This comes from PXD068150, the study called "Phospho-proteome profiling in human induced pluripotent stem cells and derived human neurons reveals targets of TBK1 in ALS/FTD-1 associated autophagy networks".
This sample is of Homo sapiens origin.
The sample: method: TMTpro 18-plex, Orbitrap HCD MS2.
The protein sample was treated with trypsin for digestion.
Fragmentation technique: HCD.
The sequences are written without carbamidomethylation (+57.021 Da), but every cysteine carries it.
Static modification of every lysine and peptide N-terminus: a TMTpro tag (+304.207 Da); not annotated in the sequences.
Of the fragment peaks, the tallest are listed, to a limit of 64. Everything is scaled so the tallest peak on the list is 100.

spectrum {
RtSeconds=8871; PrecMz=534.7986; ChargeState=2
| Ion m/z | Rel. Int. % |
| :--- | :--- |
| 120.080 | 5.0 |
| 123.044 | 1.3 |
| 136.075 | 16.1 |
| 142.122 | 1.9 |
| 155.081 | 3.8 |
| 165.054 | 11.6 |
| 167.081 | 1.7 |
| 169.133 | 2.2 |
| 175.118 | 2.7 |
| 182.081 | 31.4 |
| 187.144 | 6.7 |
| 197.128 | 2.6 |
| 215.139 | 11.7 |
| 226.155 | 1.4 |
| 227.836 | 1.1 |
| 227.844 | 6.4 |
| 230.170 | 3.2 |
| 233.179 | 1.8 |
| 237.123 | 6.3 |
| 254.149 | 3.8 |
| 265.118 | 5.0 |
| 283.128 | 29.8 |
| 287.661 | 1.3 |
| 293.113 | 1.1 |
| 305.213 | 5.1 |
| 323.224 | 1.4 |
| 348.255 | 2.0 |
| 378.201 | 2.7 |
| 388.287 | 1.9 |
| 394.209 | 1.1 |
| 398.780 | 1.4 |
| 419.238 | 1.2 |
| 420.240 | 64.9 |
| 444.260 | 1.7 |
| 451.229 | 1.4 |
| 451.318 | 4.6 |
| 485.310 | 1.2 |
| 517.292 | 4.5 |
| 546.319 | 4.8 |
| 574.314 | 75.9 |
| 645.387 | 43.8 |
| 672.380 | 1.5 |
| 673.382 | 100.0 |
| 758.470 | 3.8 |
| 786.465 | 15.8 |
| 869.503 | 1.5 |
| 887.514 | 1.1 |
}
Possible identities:
1. DPGVITY [99%]
Monoisotopic mass: 1067.5824 Da
Error: +0.3 ppm
Intensity explained: 86%
Observed mass: 1067.583 Da
Peak identities:
imm Y: 136.075
internal PG: 155.081
y1+: 182.081
internal IT-CO: 187.144
internal IT-H2O: 197.128
internal IT: 215.139
internal PGV: 254.149
y2-H2O+: 265.118
y2+: 283.128
intact tag: 305.213
y3-H2O+: 378.201
b1+: 420.240
b2+: 517.292
a3+: 546.319
b3+: 574.314
a4+: 645.387
b4+: 673.382
a5+: 758.470
b5+: 786.465
b6-H2O+: 869.503
b6+: 887.514